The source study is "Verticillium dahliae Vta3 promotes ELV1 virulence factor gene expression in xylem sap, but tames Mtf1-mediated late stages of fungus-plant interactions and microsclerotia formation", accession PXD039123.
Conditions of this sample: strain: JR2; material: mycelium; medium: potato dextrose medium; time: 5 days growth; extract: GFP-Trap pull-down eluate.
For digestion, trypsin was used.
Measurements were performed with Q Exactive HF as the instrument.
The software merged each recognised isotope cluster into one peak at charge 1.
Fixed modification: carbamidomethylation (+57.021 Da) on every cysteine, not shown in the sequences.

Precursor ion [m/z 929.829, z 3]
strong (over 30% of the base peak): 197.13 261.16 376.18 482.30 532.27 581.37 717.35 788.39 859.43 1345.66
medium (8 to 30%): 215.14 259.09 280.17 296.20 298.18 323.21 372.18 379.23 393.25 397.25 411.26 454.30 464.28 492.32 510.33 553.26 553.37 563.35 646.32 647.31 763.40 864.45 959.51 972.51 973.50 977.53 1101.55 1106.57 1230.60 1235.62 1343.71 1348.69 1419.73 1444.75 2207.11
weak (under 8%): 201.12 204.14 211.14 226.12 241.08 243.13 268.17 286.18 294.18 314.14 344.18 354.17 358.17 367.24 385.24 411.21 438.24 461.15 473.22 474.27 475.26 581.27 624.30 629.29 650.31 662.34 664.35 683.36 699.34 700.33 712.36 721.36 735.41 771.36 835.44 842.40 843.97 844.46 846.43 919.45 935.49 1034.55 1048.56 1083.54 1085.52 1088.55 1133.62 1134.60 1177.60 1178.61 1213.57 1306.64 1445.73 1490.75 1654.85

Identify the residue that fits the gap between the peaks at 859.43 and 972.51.
A difference of 113.08 is observed; it matches leucine or isoleucine (L/I), residue mass 113.08.

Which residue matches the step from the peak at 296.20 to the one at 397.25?
The gap equals 101.05 and corresponds to threonine (T), which has a residue mass of 101.05.

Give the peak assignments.
204.14 -> y2+; 261.16 -> y3+; 376.18 -> y4+; 475.26 -> y5+; 532.27 -> y6+; 646.32 -> y7+; 717.35 -> y8+; 788.39 -> y9+; 859.43 -> y10+; 972.51 -> y11+; 1101.55 -> y12+; 1230.60 -> y13+; 1654.85 -> y17+; 2207.11 -> y22+; 197.13 -> b2+; 296.20 -> b3+; 397.25 -> b4+; 510.33 -> b5+; 581.37 -> b6+; 1133.62 -> b11+; 843.97 -> b16++; 358.17 -> y4-H2O+; 629.29 -> y7-NH3+; 699.34 -> y8-H2O+; 700.33 -> y8-NH3+; 771.36 -> y9-NH3+; 842.40 -> y10-NH3+; 1083.54 -> y12-H2O+; 1213.57 -> y13-NH3+; 379.23 -> b4-H2O+; 492.32 -> b5-H2O+; 563.35 -> b6-H2O+; 553.37 -> a6+; 201.12 -> internal VT; 211.14 -> internal PI; 215.14 -> internal TL; 241.08 -> internal EE-H2O; 243.13 -> internal LE; 259.09 -> internal EE; 268.17 -> internal TLA-H2O; 280.17 -> internal PVT-H2O; 286.18 -> internal TLA; 298.18 -> internal PVT; 323.21 -> internal PPK; 344.18 -> internal TLE; 354.17 -> internal LEE-H2O; 372.18 -> internal LEE; 385.24 -> internal VTLA; 411.26 -> internal PVTL; 438.24 -> internal PPKD; 473.22 -> internal TLEE; 482.30 -> internal PVTLA; 553.26 -> internal PPKDD; 650.31 -> internal PPKDDP; 683.36 -> internal PITLEE

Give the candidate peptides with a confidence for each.
VPVTLAPPKDDPITLEELAAANGVDGGK
Estimated probability: 99%